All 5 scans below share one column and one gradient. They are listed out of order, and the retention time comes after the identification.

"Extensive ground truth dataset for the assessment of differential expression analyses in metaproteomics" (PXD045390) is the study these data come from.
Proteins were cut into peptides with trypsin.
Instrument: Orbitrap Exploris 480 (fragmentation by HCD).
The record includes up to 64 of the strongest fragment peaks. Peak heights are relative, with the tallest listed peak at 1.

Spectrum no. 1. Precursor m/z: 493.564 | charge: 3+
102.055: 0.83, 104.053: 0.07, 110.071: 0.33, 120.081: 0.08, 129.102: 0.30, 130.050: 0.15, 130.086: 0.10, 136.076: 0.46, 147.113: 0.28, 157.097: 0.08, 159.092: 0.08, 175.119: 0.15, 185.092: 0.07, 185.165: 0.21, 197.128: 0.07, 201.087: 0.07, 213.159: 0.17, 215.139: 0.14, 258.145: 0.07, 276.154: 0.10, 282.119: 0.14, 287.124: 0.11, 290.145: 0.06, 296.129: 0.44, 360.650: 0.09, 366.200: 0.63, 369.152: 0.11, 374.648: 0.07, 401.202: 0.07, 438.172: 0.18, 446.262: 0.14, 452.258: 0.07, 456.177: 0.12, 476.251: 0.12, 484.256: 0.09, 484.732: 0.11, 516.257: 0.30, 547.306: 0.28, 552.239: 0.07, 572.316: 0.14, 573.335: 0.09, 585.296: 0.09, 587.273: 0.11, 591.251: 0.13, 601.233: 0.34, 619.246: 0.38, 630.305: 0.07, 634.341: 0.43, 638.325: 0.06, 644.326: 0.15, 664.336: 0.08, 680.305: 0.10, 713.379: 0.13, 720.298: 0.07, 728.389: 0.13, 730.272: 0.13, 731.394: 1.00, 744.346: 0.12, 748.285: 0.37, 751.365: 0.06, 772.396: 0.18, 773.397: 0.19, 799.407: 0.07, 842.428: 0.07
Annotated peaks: 147.11 [y1 +K] | 276.15 [y2 +E] | 446.26 [y4 +GL] | 547.31 [y5 +T] | 634.34 [y6 +S] | 731.39 [y7 +P] | 366.20 [y7²⁺] | 282.12 [b3 +SGH] | 369.15 [b4 +S] | 456.18 [b5 +S] | 619.25 [b6 +Y] | 748.29 [b7 +E] | 374.65 [b7²⁺] | 129.10 [y1-H2O] | 130.09 [y1-NH3] | 258.15 [y2-H2O] | 713.38 [y7-H2O] | 842.43 [y8-H2O] | 438.17 [b5-H2O] | 601.23 [b6-H2O] | 730.27 [b7-H2O] | 591.25 [a6] | 720.30 [a7] | 157.10 [internal PS-CO] | 185.09 [internal PS] | 401.20 [internal TGLE] | 102.06 [Imm-E] | 110.07 [Imm-H] | 136.08 [Imm-Y]
Plausible peptides: {"SGHSSYEPSTGLEK": "confident, 99%"}
RT (min): 40.4

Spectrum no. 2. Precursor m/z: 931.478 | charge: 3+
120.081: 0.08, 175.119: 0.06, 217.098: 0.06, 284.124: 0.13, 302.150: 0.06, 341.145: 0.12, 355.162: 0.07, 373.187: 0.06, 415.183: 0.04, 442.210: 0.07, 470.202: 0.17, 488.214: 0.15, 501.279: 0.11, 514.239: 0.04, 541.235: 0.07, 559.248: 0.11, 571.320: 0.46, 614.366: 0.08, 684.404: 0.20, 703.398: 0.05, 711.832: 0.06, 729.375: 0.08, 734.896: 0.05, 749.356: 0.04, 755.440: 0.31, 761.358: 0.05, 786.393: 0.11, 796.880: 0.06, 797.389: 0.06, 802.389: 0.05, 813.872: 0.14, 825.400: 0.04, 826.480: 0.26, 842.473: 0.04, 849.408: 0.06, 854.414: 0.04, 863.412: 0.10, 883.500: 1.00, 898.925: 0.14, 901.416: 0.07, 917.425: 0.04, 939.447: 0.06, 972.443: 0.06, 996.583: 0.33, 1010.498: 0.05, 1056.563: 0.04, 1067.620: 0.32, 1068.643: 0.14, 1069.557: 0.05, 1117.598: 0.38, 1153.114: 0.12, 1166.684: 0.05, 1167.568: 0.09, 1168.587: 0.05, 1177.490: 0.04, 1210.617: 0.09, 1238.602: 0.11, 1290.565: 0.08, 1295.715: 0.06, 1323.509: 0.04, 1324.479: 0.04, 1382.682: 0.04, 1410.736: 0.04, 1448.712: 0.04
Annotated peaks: 175.12 [y1 +R] | 571.32 [y5] | 684.40 [y6 +L] | 755.44 [y7 +A] | 826.48 [y8 +A] | 883.50 [y9 +G] | 996.58 [y10 +L] | 1067.62 [y11 +A] | 1166.68 [y12 +V] | 1295.72 [y13 +E] | 1117.60 [y22²⁺] | 1153.11 [y23²⁺ +A] | 1210.62 [y24²⁺ +D] | 302.15 [b3 +FGP] | 373.19 [b4 +A] | 488.21 [b5 +D] | 559.25 [b6 +A] | 1382.68 [b14] | 749.36 [b15²⁺ +D] | 813.87 [b16²⁺ +E] | 863.41 [b17²⁺ +V] | 898.93 [b18²⁺ +A] | 470.20 [b5-H2O] | 541.24 [b6-H2O] | 854.41 [b17-H2O²⁺] | 1010.50 [b21-H2O²⁺] | 284.12 [internal PAD] | 341.15 [internal GPAD] | 355.16 [internal PADA] | 415.18 [internal AVDE] | 120.08 [Imm-F]
Plausible peptides: {"FGPADAPGDDRIAVDEVALGAALPEIGR": "confident, 99%"}
RT (min): 118.8

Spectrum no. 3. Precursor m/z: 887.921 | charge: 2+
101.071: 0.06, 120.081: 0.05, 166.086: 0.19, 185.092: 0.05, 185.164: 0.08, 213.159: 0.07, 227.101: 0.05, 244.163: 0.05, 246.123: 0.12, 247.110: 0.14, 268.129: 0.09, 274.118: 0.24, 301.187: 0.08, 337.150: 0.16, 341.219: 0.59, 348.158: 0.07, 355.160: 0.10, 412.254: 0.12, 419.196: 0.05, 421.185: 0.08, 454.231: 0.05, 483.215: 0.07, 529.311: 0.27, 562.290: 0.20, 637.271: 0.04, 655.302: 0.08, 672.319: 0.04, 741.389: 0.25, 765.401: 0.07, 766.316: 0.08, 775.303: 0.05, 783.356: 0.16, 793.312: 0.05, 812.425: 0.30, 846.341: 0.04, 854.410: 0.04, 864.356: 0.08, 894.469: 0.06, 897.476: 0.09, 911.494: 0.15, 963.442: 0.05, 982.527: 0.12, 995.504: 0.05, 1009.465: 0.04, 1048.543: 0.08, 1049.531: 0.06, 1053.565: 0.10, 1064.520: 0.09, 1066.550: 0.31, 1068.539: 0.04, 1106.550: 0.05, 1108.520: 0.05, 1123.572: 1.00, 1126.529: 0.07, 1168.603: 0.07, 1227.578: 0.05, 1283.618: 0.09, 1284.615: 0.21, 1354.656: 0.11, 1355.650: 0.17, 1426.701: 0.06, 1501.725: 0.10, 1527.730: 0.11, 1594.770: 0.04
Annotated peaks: 529.31 [y4] | 741.39 [y6 +PD] | 812.43 [y7 +A] | 911.49 [y8 +V] | 982.53 [y9 +A] | 1053.57 [y10 +A] | 1168.60 [y11 +D] | 1283.62 [y12 +D] | 1354.66 [y13 +A] | 1501.73 [y14 +F] | 274.12 [b2 +SW] | 421.19 [b3 +F] | 793.31 [b7] | 864.36 [b8 +A] | 894.47 [y8-NH3] | 775.30 [b7-H2O] | 846.34 [b8-H2O] | 246.12 [a2] | 120.08 [Imm-F] | 1355.65 [y13 13C]
Plausible peptides: {"SWFADDAAVAPDPERK": "confident, 99%"}
Probable co-eluting peptide: VIQAPQGAETAPSTSVPENSGLGQPPK, charge 3, m/z 887.46; its peaks: 213.16 [b2] | 244.16 [y2] | 341.22 [b3] | 412.25 [b4] | 897.48 [y9] | 1066.55 [b11] | 1123.57 [y11]
RT (min): 78.4

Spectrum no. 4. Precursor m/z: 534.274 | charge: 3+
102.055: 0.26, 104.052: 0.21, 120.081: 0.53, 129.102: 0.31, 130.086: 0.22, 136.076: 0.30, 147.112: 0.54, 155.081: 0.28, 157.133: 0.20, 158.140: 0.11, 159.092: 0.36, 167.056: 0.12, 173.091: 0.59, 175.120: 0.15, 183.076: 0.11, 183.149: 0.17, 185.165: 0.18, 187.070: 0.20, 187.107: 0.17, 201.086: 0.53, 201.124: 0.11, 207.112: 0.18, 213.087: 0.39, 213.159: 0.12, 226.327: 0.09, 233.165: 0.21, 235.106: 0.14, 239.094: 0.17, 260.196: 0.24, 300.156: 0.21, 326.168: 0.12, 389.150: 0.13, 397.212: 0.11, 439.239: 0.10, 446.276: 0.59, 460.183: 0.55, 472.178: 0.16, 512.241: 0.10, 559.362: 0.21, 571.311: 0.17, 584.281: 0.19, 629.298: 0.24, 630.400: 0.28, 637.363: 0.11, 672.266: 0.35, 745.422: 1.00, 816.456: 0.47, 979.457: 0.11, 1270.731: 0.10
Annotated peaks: 147.11 [y1 +K] | 260.20 [y2 +L] | 446.28 [y3 +W] | 559.36 [y4 +I] | 630.40 [y5 +A] | 745.42 [y6 +D] | 816.46 [y7 +A] | 571.31 [y10²⁺ +PDL] | 201.09 [b2 +AE] | 389.15 [b4 +MG] | 460.18 [b5 +A] | 672.27 [b7 +PD] | 129.10 [y1-H2O] | 130.09 [y1-NH3] | 183.08 [b2-H2O] | 173.09 [a2] | 187.07 [internal AD] | 213.09 [internal PD] | 300.16 [internal DLA] | 326.17 [internal PDL] | 102.06 [Imm-E] | 104.05 [Imm-M] | 159.09 [Imm-W]
Plausible peptides: {"AEMGAPDLADAIWLK": "confident, 99%"}
RT (min): 119.0

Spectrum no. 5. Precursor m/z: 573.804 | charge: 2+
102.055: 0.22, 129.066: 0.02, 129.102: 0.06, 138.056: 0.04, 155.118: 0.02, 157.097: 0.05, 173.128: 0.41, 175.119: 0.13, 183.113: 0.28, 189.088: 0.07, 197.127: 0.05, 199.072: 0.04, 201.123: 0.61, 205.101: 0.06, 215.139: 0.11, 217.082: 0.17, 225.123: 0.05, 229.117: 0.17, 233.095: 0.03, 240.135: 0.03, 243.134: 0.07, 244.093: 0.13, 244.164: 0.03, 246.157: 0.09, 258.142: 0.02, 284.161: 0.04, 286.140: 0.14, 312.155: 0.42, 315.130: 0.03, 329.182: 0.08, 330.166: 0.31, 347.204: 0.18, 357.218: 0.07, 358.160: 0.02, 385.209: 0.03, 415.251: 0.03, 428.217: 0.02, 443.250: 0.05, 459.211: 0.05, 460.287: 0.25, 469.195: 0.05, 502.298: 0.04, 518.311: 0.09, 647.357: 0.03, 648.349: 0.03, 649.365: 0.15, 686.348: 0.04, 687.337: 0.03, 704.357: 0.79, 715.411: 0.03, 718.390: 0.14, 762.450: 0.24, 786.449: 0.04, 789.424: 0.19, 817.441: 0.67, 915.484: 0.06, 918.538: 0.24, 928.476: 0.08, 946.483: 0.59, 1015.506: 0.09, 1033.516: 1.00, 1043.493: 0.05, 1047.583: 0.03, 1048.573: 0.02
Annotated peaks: 175.12 [y1 +R] | 246.16 [y2 +A] | 347.20 [y3 +T] | 460.29 [y4 +L] | 704.36 [y6 +ED] | 817.44 [y7 +L] | 946.48 [y8 +E] | 1033.52 [y9 +S] | 201.12 [b2 +IS] | 330.17 [b3 +E] | 443.25 [b4 +L] | 686.35 [y6-H2O] | 687.34 [y6-NH3] | 928.48 [y8-H2O] | 1015.51 [y9-H2O] | 183.11 [b2-H2O] | 312.16 [b3-H2O] | 173.13 [a2] | 189.09 [internal SE-CO] | 197.13 [internal LT-H2O] | 199.07 [internal SE-H2O] | 215.14 [internal LT] | 217.08 [internal SE] | 225.12 [internal EL-H2O] | 229.12 [internal DL] | 243.13 [internal EL] | 358.16 [internal LED] | 459.21 [internal SELE] | 102.06 [Imm-E]
Plausible peptides: {"ISELEDLTAR": "confident, 99%"}
Probable co-eluting peptide: AGDIAAEPFVR, charge 2, m/z 573.30; its peaks: 129.07 [b2] | 244.09 [b3] | 428.22 [b5] | 518.31 [y4] | 718.39 [y6] | 789.42 [y7]
RT (min): 73.3